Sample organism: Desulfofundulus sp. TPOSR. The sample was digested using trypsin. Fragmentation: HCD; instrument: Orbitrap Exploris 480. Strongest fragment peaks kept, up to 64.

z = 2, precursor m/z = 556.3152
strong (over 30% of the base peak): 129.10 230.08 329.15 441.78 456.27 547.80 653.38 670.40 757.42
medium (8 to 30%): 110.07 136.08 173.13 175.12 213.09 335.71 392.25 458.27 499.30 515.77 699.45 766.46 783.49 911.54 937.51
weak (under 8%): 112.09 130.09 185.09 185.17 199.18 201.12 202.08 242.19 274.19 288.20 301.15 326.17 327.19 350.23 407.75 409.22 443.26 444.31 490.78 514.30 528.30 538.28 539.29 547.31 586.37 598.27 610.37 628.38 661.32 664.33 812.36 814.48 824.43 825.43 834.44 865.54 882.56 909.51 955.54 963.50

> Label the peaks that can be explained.
175.12 y1+, 288.20 y2+, 444.31 y3+, 670.40 y5+, 335.71 y5++, 783.49 y6+, 392.25 y6++, 882.56 y7+, 441.78 y7++, 499.30 y8++, 230.08 b2+, 329.15 b3+, 539.29 b5+, 824.43 b7+, 937.51 b8+, 653.38 y5-NH3+, 327.19 y5-NH3++, 766.46 y6-NH3+, 865.54 y7-NH3+, 490.78 y8-NH3++, 202.08 a2+, 301.15 a3+, 547.31 precursor-H2O++, 547.80 precursor-NH3++, 112.09 imm R-NH3

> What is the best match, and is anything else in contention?
NDVIPERLR (confidence 99%)

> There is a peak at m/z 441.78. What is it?
m/z 441.78 is identified as y7++, representing the last 7 residues (VIPERLR), charge 2+.